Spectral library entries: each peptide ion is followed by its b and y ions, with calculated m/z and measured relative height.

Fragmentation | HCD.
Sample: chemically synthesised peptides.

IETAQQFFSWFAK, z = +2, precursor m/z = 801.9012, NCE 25
147.113, 17 = y1 / 218.150, 31 = y2 / 243.134, 100 = b2 / 344.182, 43 = b3 /
365.218, 37 = y3 / 415.219, 17 = b4 / 543.277, 19 = b5 / 551.298, 25 = y4 /
594.795, 20 = y9++ / 630.314, 4 = y10++ / 638.330, 53 = y5 / 671.336, 15 = b6 /
680.838, 46 = y11++ / 745.359, 10 = y12++ / 785.398, 61 = y6 / 818.404, 11 = b7 /
932.466, 83 = y7 / 965.473, 6 = b8 / 1052.505, 3 = b9 / 1060.525, 78 = y8 /
1188.584, 65 = y9 / 1238.584, 3 = b10 / 1259.621, 40 = y10 / 1360.668, 76 = y11 /
1385.652, 3 = b11 / 1456.690, 2 = b12 / 1489.711, 7 = y12

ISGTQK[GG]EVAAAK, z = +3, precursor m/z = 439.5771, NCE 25
147.113, 8 = y1 / 201.123, 15 = b2 / 218.150, 11 = y2 / 289.187, 11 = y3 /
359.193, 1 = b4 / 360.224, 23 = y4 / 365.198, 2 = b6++ / 415.740, 7 = y7++ /
429.719, 2 = b7++ / 459.293, 17 = y5 / 479.769, 8 = y8++ / 487.251, 2 = b5 /
530.293, 14 = y9++ / 550.291, 10 = b10++ / 558.804, 28 = y10++ / 588.335, 18 = y6 /
602.320, 100 = y11++ / 830.473, 7 = y7 / 858.432, 2 = b7 / 958.532, 2 = y8

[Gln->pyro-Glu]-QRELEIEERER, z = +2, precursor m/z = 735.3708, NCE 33
175.119, 100 = y1 / 268.140, 37 = b2 / 304.162, 17 = y2 / 397.183, 14 = b3 /
416.220, 3 = y6++ / 460.263, 17 = y3 / 510.267, 5 = b4 / 537.283, 4 = y8++ /
583.794, 13 = b9++ / 589.305, 25 = y4 / 601.804, 5 = y9++ / 639.310, 29 = b5 /
648.315, 26 = b10++ / 718.348, 41 = y5 / 752.394, 9 = b6 / 831.432, 11 = y6 /
881.436, 34 = b7 / 960.474, 3 = y7 / 1010.479, 25 = b8 / 1073.559, 7 = y8 /
1166.580, 23 = b9 / 1202.601, 9 = y9 / 1295.623, 24 = b10

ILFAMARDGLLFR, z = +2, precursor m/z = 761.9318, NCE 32
175.119, 75 = y1 / 227.175, 50 = b2 / 322.187, 10 = y2 / 374.244, 19 = b3 /
435.271, 6 = y3 / 445.281, 10 = b4 / 575.313, 8 = y10++ / 576.321, 2 = b5 /
605.377, 100 = y5 / 648.848, 13 = y11++ / 705.390, 10 = y12++ / 720.404, 23 = y6 /
803.460, 10 = b7 / 918.487, 77 = b8 / 975.508, 10 = b9 / 1088.592, 13 = b10 /
1149.620, 4 = y10 / 1201.676, 21 = b11 / 1348.745, 27 = b12

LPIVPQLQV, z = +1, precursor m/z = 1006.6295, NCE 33
211.144, 52 = b2 / 246.145, 8 = y2 / 324.228, 51 = b3 / 359.229, 23 = y3 /
423.297, 35 = b4 / 487.287, 4 = y4 / 520.349, 2 = b5 / 584.340, 100 = y5 /
648.408, 9 = b6 / 683.409, 9 = y6 / 761.492, 4 = b7 / 889.551, 2 = b8 /
893.545, 1 = y8

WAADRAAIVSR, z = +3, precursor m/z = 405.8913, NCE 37
175.119, 45 = y1 / 262.151, 16 = y2 / 361.219, 26 = y3 / 386.743, 51 = y7++ /
444.257, 8 = y8++ / 474.303, 22 = y4 / 479.775, 38 = y9++ / 515.294, 100 = y10++ /
545.341, 34 = y5 / 616.378, 47 = y6

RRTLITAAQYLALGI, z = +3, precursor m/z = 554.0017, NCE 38
132.102, 19 = y1 / 189.123, 22 = y2 / 302.207, 5 = y3 / 371.240, 1 = b6++ /
406.759, 4 = b7++ / 442.277, 12 = b8++ / 506.307, 96 = b9++ / 587.838, 100 = b10++ /
644.380, 71 = b11++ / 679.899, 62 = b12++ / 736.441, 6 = b13++ / 764.952, 6 = b14++ /
883.547, 2 = b8 / 1011.606, 6 = b9 / 1174.669, 2 = b10

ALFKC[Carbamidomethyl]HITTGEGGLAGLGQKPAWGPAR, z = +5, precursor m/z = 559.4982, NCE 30
172.108, 2 = y3++ / 175.119, 3 = y1 / 185.128, 12 = b2 / 200.619, 2 = y4++ /
332.197, 4 = b3 / 343.209, 7 = y3 / 377.703, 3 = y7++ / 394.224, 3 = y11+++ /
400.230, 20 = y4 / 439.220, 2 = b12+++ / 441.751, 11 = y8++ / 486.260, 2 = b8++ /
505.780, 2 = y9++ / 534.291, 57 = y10++ / 565.295, 5 = b10++ / 586.310, 10 = y5 /
590.833, 17 = y11++ / 619.344, 75 = y12++ / 629.816, 8 = b11++ / 654.862, 39 = y13++ /
657.347, 5 = y6 / 658.327, 11 = b12++ / 686.838, 70 = b13++ / 743.380, 22 = b14++ /
754.399, 100 = y7 / 757.381, 6 = b6 / 778.898, 2 = b15++ / 807.409, 8 = b16++ /
870.465, 5 = b7 / 882.494, 10 = y8 / 971.513, 2 = b8 / 1067.574, 3 = y10 /
1372.668, 3 = b13

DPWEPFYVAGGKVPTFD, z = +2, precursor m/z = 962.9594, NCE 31
213.087, 41 = b2 / 281.113, 23 = y2 / 382.161, 8 = y3 / 399.166, 88 = b3 /
479.214, 100 = y4 / 528.209, 96 = b4 / 625.262, 5 = b5 / 699.359, 7 = y13++ /
706.377, 6 = y6 / 763.398, 9 = y7 / 763.880, 3 = y14++ / 772.330, 5 = b6 /
820.420, 59 = y8 / 891.457, 37 = y9 / 935.393, 10 = b7 / 990.525, 18 = y10 /
1034.462, 9 = b8 / 1105.499, 5 = b9 / 1153.589, 14 = y11 / 1300.657, 4 = y12 /
1397.710, 46 = y13 / 1446.705, 9 = b13

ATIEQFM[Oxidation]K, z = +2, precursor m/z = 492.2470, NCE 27
147.113, 10 = y1 / 173.092, 42 = b2 / 286.176, 2 = b3 / 294.148, 11 = y2 /
406.205, 37 = y6++ / 415.219, 4 = b4 / 441.217, 19 = y3 / 456.728, 9 = y7++ /
569.275, 35 = y4 / 690.346, 1 = b6 / 698.318, 100 = y5 / 811.402, 79 = y6 /
837.381, 1 = b7 / 912.450, 6 = y7